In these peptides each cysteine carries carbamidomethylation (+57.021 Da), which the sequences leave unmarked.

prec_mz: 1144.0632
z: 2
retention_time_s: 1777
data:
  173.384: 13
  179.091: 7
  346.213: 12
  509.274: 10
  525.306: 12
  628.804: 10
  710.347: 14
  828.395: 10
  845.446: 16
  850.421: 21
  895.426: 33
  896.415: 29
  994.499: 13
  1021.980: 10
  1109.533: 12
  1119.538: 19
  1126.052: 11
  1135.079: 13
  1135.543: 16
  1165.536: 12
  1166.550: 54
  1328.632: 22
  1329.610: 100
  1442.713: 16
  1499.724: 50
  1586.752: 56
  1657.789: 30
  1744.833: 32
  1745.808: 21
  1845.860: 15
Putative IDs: {"IINTTSASGIYGN(+0.98)VGQSNYGAAK": "good, 85%", "IINTTSASGIYGNVGQ(+0.98)SNYGAAK": "speculative, 10%"}
The peaks do not settle the modification site.
Mods: deamidation on N13; Monoisotopic mass: 2286.1128 Da; Mass error: -0.4 ppm; Protein match: Putative short-chain type dehydrogenase/reductase (FEAC_14920, A0A0D8FTW6); Residues: 153-175; Stretches of unproven order: I1-T4, G15-Q16, S17-N18, G20-K23
Interpreted peaks under the best match:
* 346.213 = y4
* 509.274 = y5
* 525.306 = b5-H2O
* 710.347 = y7
* 828.395 = b9-NH3
* 845.446 = b9
* 895.426 = y9
* 994.499 = y10
* 1021.980 = y21-H2O++
* 1109.533 = y11
* 1135.079 = precursor-H2O++
* 1135.543 = precursor-NH3++
* 1166.550 = y12
* 1329.610 = y13
* 1442.713 = y14
* 1499.724 = y15
* 1586.752 = y16
* 1657.789 = y17
* 1744.833 = y18
* 1845.860 = y19

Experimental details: The biological source of the sample is Ferrimicrobium acidiphilum DSM 19497. Experimental condition: strain: DSM 19497; material: cells. Digestion of the proteins employed trypsin. Spectra were recorded on Orbitrap Fusion using HCD fragmentation.